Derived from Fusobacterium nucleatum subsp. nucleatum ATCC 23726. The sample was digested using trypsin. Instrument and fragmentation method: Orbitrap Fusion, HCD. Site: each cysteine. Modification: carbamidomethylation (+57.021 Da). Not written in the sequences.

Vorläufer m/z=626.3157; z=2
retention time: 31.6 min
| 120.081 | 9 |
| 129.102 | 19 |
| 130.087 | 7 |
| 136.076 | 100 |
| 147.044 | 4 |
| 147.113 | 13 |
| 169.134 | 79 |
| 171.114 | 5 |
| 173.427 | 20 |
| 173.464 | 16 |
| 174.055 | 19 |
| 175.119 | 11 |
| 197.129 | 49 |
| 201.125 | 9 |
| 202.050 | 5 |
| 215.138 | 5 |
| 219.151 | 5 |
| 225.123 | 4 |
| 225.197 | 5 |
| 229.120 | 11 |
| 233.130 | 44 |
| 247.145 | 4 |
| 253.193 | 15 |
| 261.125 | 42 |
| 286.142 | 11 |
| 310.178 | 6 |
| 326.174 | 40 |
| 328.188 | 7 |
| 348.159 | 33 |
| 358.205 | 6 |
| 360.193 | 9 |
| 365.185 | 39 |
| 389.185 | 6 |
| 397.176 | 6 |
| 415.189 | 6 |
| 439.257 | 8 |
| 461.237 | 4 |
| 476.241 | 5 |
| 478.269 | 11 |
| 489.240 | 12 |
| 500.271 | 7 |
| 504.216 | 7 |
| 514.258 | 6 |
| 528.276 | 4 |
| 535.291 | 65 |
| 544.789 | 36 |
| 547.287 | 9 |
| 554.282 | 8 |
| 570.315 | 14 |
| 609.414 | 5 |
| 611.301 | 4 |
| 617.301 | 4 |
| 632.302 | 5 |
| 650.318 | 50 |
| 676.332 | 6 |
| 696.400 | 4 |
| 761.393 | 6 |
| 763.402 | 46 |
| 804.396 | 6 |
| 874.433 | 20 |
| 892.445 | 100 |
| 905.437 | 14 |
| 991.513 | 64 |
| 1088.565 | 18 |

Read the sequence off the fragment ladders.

Taking the precursor at m/z 626.3157 with its charge of 2+, we get a neutral mass of 1250.617 Da.

Beginning at water plus a proton (19.018), read the y ions from the C-terminus:
y1 147.113: +128.095 = K
y ion 365.185: +218.072 = maybe A + M(+15.99), or M + S; order not shown
y ion 478.269: +113.084 = L/I
y ion 535.291: +57.022 = G
y ion 650.318: +115.027 = D
y ion 763.402: +113.084 = L/I
y ion 892.445: +129.043 = E
y ion 991.513: +99.068 = V
y ion 1088.565: +97.052 = P
Delta mass, final y ion to intact peptide (MH+): 163.06 = Y

For the b series, read from the N-terminus and start from a proton (1.007):
b2 261.125: +260.118 = maybe L/I + M(+15.99), or P + Y; order not shown
b3 360.193: +99.068 = V
b4 489.240: +129.047 = E

Combined: YPVELDGL[218.072 Da]K. These steps give only the mass of each gap. I and L are not distinguished.

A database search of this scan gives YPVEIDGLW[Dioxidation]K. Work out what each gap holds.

The gap of 218.072 is W[Dioxidation], calculated 218.069.
Peptide mass: 1250.618 Da (calculated).

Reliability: 90%
Assignments: 892.445 [y7] | 136.076 [Imm-Y] | 169.134 [PV-CO internal] | 535.291 [y4] | 991.513 [y8] | 650.318 [y5] | 197.129 [PV internal] | 763.402 [y6] | 233.130 [a2] | 261.125 [b2] | 326.174 [PVE internal] | 365.185 [y2] | 544.789 [y9 2+] | 348.159 [y2-NH3] | 874.433 [y7-H2O] | 129.102 [y1-H2O] | 1088.565 [y9] | 147.113 [y1] | 489.240 [b4] | 229.120 [VE internal] | 478.269 [y3] | 286.142 [IDG internal] | 360.193 [b3] | 201.125 [VE-CO internal] | 439.257 [PVEI internal] | 554.282 [PVEID internal] | 130.087 [y1-NH3] | 389.185 [GLW[Dioxidation] internal] | 171.114 [GL internal] | 632.302 [y5-H2O] | 461.237 [y3-NH3]